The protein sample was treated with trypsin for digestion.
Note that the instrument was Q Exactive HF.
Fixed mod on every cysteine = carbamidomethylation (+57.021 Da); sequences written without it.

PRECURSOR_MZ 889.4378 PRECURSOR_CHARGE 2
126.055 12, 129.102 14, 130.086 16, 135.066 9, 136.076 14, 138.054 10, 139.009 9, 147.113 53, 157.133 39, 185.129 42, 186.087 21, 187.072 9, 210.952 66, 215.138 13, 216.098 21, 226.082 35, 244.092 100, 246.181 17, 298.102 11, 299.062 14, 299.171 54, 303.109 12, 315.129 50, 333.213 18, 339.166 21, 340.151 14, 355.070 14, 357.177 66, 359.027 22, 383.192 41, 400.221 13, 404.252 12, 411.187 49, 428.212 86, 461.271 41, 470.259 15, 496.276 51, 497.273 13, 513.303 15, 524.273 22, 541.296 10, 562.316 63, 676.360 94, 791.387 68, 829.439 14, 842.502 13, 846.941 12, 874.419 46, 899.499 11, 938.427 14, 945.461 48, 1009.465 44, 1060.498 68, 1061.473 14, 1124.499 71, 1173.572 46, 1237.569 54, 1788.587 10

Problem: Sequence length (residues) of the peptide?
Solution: 17 residues.

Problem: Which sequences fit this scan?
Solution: {"LANELLDAM[Oxidation]N[Deamidated]NTGASVK": 0.90, "LANELLDAM[Oxidation]NN[Deamidated]TGASVK": 0.10}
The site of the modification is ambiguous.

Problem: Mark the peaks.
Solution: y1-H2O = 129.10, y1-NH3 = 130.09, y1 = 147.11, a2 = 157.13, b2 = 185.13, int. AN = 186.09, int. DA = 187.07, int. NT = 216.10, int. NE-H2O = 226.08, int. NE = 244.09, y2 = 246.18, b3 = 299.17, int. ANE = 315.13, y3 = 333.21, int. NEL-H2O = 339.17, int. NEL = 357.18, a4 = 400.22, y4 = 404.25, b4-NH3 = 411.19, b4 = 428.21, y5 = 461.27, int. NELL = 470.26, a5 = 513.30, b5-NH3 = 524.27, b5 = 541.30, y6 = 562.32, y7 = 676.36, y8 = 791.39, y9-CH4SO = 874.42, y9 = 938.43, y10-CH4SO = 945.46, y10 = 1009.47, y11 = 1124.50, y12-CH4SO = 1173.57, y12 = 1237.57

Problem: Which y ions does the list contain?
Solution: y1, y2, y3, y4, y5, y6, y7, y8, y9, y10, y11 and y12.

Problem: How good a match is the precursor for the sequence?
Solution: The m/z should be 889.4355 in theory, so the error is +2.6 ppm.

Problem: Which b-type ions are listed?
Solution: b2, b3, b4 and b5.

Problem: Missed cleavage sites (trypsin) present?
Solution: Missed cleavages: none.